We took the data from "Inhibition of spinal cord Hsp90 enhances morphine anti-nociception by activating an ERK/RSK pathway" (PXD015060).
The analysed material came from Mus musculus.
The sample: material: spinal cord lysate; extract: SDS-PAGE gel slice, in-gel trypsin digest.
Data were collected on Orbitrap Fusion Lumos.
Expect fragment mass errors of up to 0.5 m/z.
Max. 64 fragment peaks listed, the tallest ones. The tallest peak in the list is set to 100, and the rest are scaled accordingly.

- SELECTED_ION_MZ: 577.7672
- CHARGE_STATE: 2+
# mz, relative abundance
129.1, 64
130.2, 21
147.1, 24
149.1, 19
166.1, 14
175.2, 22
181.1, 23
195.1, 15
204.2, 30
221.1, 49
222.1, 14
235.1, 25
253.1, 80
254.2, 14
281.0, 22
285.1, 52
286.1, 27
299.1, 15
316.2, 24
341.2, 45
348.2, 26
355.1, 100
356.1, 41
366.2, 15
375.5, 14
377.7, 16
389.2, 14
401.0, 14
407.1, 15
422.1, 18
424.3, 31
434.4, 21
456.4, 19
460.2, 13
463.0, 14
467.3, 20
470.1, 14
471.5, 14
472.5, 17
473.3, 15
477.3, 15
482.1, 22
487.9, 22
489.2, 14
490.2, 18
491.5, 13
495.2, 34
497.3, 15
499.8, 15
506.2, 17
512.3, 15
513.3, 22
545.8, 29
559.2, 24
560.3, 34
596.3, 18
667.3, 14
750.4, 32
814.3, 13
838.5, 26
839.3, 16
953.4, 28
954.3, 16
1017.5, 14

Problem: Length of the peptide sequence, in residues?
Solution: Length: 10 residues.

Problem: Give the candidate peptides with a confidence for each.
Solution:
1. HDLETAM(ox)HGK 99%

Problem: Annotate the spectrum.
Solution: 129.1 [y1-H2O+]; 147.1 [y1+]; 204.2 [y2+]; 235.1 [b2-H2O+]; 253.1 [b2+]; 341.2 [y3+]; 348.2 [b3-H2O+]; 366.2 [b3+]; 467.3 [a4+ or b8-H2O++]; 477.3 [b4-H2O+]; 495.2 [b4+]; 559.2 [y5+]; 596.3 [b5+]; 667.3 [b6+]; 814.3 [b7+]; 1017.5 [y9+]

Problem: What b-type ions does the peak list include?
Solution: b2, b3, b4, b5, b6 and b7.

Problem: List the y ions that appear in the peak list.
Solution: y1, y2, y3, y5 and y9.